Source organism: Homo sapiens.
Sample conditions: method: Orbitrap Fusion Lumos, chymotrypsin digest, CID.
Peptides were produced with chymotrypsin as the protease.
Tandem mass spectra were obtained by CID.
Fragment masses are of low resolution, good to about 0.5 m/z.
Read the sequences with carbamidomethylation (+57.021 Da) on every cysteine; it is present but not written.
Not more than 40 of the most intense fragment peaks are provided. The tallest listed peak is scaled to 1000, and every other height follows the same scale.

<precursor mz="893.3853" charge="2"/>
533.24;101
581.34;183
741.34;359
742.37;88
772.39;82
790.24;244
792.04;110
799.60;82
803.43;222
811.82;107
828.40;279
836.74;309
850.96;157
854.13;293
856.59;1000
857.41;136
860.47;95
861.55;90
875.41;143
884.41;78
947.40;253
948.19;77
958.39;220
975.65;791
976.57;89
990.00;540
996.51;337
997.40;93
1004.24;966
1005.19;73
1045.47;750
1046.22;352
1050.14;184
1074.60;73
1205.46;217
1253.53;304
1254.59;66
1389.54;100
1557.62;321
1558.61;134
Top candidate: EVCGSPCPASCPSPAPL (probable)
Chemical formula: C73H116N20O26S3
Mass error: +1.6 ppm
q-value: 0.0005
Protein: IgGFc-binding protein (FCGBP, Q9Y6R7)
Protein positions: 1957-1973
Taxon: Homo sapiens
Order not shown by the fragments: E1-V2, C3-S5, P6-C7, P8-A9, P12-S13, P14-L17
Interpreted peaks:
b5	533.24
y6	581.34
y7	741.34
y7 13C	742.37
b7-H2O	772.39
b7	790.24
y8	828.40
precursor-H2O^2	884.41
b9	958.39
y10	996.51
y10 13C	997.40
b10	1045.47
b11	1205.46
y12	1253.53
y12 13C	1254.59
b13	1389.54
y15	1557.62
y15 13C	1558.61